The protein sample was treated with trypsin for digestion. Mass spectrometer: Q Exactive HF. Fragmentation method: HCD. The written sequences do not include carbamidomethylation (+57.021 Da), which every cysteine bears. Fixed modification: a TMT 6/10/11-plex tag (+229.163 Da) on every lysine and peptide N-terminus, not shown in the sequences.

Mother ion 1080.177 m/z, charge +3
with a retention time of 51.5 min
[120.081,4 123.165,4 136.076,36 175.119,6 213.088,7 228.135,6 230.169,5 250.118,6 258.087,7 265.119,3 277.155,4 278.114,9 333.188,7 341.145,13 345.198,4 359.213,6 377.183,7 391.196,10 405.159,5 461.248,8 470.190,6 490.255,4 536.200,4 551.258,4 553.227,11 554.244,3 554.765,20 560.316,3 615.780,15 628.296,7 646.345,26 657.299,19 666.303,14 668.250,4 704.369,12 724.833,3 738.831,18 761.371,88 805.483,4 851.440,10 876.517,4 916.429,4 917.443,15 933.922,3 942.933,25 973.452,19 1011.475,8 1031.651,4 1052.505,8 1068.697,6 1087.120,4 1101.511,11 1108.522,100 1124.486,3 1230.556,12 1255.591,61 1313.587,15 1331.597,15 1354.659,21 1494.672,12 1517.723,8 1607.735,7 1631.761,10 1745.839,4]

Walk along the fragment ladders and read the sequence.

The precursor ion (m/z 1080.177, charge 3+) has a neutral mass of 3237.509 Da.

y series, reading in from the C-terminus, initial value water plus a proton (19.018):
y1 175.119: +156.101 = R
y3 333.188: +158.069 = possibly A + S, or G + T (order not shown)
y4 461.248: +128.060 = Q
y5 560.316: +99.068 = V
y7 704.369: +144.053 = possibly G + S (order not shown)
y8 851.440: +147.071 = F
y9 1011.475: +160.035 = C(+57.02)
y10 1108.522: +97.047 = P
y11 1255.591: +147.069 = F
y12 1354.659: +99.068 = V
y13 1517.723: +163.064 = Y
y14 1631.761: +114.038 = N
Between the last y ion and the whole peptide (MH+): 1606.76 = a gap, not read here

b series, N-terminal residue first, counted from a proton (1.007):
b1 359.213: +358.206 = E with the terminal +229.16
b2 490.255: +131.042 = M
b ion 646.345: +156.090 = possibly R, or G + V (order not shown)
b ion 761.371: +115.026 = D
b ion 973.452: +212.081 = possibly D + P (order not shown)
b ion 1101.511: +128.059 = Q
b ion 1230.556: +129.045 = E
b ion 1331.597: +101.041 = T
b ion 1494.672: +163.075 = Y

Across the two ladders, b 1494.672 to the complement of y 1631.761: 113.09 = L/I

So far the sequence reads EM[156.090 Da]D[212.081 Da]QETYLNYVFPCF[144.053 Da]VQ[158.069 Da]R, with masses in place of the unread parts. Read L as L or I.

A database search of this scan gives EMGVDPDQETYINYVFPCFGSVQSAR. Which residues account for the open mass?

156.090 = GV (calculated 156.090)
212.081 = PD (calculated 212.080)
144.053 = GS (calculated 144.053)
158.069 = SA (calculated 158.069)
Its calculated mass is 3237.495 Da, and the precursor gives 3237.509.

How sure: 0.99
Peak assignments:
1108.522: y10
761.371: b5
1255.591: y11
136.076: imm. Y
646.345: b4
1354.659: y12
554.765: y10(2+)
973.452: b7
1331.597: b10
1313.587: b10-H2O
341.145: internal PDQ
704.369: y7
1230.556: b9
1494.672: b11
1101.511: b8
851.440: y8
1631.761: y14
391.196: internal YIN
278.114: internal NY
1517.723: y13
461.248: y4
1011.475: y9
628.296: y11(2+)
333.188: y3
1607.735: b12
377.183: internal NYV
213.088: internal DP
228.135: internal IN
175.119: y1
470.190: internal PDQE
250.118: internal NY-CO
359.213: b1
230.169: whole tag
405.159: internal FPC
120.081: imm. F
490.255: b2
277.155: internal YI
265.119: internal TY
560.316: y5